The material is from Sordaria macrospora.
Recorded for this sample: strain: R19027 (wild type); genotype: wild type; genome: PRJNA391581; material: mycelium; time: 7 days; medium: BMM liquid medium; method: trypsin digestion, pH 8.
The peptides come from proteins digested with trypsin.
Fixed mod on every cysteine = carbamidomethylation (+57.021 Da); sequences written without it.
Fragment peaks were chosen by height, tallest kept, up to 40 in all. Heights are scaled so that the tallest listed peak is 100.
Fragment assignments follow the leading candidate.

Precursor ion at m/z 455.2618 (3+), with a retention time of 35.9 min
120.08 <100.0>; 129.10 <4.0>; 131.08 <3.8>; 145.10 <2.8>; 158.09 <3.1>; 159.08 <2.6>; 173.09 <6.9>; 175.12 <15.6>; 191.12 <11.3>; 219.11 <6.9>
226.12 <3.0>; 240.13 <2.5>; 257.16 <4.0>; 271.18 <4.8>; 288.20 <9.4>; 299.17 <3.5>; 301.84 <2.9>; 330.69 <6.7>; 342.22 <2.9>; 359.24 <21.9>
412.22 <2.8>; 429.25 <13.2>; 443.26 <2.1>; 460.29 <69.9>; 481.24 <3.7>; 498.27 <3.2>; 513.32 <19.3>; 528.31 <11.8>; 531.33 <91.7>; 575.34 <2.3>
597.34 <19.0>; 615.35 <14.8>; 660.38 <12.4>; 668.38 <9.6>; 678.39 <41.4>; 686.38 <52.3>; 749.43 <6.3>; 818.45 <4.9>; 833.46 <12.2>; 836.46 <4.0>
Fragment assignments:
120.08: b2-18^2
131.08: int SA-28
145.10: int TA-28
158.09: y1-17
159.08: int SA
173.09: int TA
175.12: y1
191.12: int AF-28
219.11: int AF
240.13: b2-17
257.16: b2
271.18: y2-17
288.20: y2
299.17: b6-18^2
330.69: y6-18^2
342.22: y3-17
359.24: y3
412.22: b4-17
429.25: b4
443.26: y4-17
460.29: y4
513.32: y5-18
528.31: b5
531.33: y5
597.34: b6-18
615.35: b6
660.38: y6-18
668.38: b7-18
678.39: y6
686.38: b7
749.43: y7
818.45: y8-18
833.46: b8
836.46: y8
Best match: KQTAVSAFATALR
Confidence: firm
Mods: none
Chemical formula: C60H102N18O18
Monoisotopic mass: 1362.7619 Da
Mass error: +1.2 ppm
Protein's organism: Sordaria macrospora
Neutral mass: 1362.764 Da